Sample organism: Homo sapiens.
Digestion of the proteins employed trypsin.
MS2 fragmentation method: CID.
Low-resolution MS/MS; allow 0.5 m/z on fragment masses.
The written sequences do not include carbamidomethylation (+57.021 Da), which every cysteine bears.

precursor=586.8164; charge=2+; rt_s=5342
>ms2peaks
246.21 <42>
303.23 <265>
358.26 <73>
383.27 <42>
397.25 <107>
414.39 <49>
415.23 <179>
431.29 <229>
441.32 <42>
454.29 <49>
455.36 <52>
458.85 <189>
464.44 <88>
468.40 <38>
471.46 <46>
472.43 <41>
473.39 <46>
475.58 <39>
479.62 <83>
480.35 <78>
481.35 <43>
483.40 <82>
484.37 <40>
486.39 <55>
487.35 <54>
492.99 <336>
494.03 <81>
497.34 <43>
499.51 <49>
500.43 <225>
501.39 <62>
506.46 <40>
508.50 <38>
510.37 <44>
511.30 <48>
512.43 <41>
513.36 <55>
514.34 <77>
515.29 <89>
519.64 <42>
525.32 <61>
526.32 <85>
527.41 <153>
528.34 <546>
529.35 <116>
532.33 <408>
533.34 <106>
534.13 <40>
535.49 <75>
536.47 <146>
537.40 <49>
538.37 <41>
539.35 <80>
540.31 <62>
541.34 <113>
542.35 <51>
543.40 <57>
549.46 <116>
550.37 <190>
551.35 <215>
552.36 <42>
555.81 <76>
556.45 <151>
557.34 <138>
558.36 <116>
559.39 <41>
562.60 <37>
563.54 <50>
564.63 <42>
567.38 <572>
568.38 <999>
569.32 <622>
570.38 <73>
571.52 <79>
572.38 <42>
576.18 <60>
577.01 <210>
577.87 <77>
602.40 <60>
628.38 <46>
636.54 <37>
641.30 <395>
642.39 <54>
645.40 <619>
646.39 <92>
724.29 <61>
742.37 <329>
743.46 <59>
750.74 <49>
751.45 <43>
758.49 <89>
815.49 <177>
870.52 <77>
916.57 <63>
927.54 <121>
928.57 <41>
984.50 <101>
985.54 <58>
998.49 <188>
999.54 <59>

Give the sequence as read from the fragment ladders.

At charge 2+, a precursor m/z of 586.8164 gives a neutral mass of 1171.618 Da.

The y series is read from the C-terminus and starts from water plus a proton (19.018):
y2 246.21: +227.19 = tentatively A + R, or K/Q + V, or L/I + N, order unknown
y3 303.23: +57.02 = G
y4 431.29: +128.06 = K/Q
y5 532.33: +101.04 = T
y6 645.40: +113.07 = L/I
y7 758.49: +113.09 = L/I
y8 815.49: +57.00 = G
y9 916.57: +101.08 = T
What remains between the final y ion and the whole peptide (MH+)? 256.06 = tentatively K/Q + K/Q

b series (read from the N-terminus; start 1.007, a proton):
b? 358.26: +357.25 = residues not identified by this step
b? 415.23: +56.97 = G
b? 528.34: +113.11 = L/I
b? 641.30: +112.96 = L/I
b? 742.37: +101.07 = T
b? 870.52: +128.15 = K/Q
b? 927.54: +57.02 = G
b? 998.49: +70.95 = A
The last b ion falls 156.12 short of MH+ minus water, which corresponds to R

Putting the steps together: [256.06]TGLLT(K/Q)GAR. This is not a full sequence. Leu and Ile weigh the same, so both are written L.

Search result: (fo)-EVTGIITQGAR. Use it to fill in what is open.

(fo)-EV accounts for the 256.06 gap (calc. 256.106).
The peptide's calculated mass is 1171.620 Da.

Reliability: 0.90
Assignments: 246.21: y2, 303.23: y3, 358.26: b3, 397.25: b4-H2O, 415.23: b4, 431.29: y4, 458.85: y9 2+, 510.37: b5-H2O, 514.34: y5-H2O, 515.29: y5-NH3, 528.34: b5, 529.35: b5 13C, 532.33: y5, 533.34: y5 13C, 628.38: y6-NH3, 641.30: b6, 642.39: b6 13C, 645.40: y6, 646.39: y6 13C, 742.37: b7, 743.46: b7 13C, 758.49: y7, 815.49: y8, 870.52: b8, 916.57: y9, 927.54: b9, 928.57: b9 13C, 998.49: b10, 999.54: b10 13C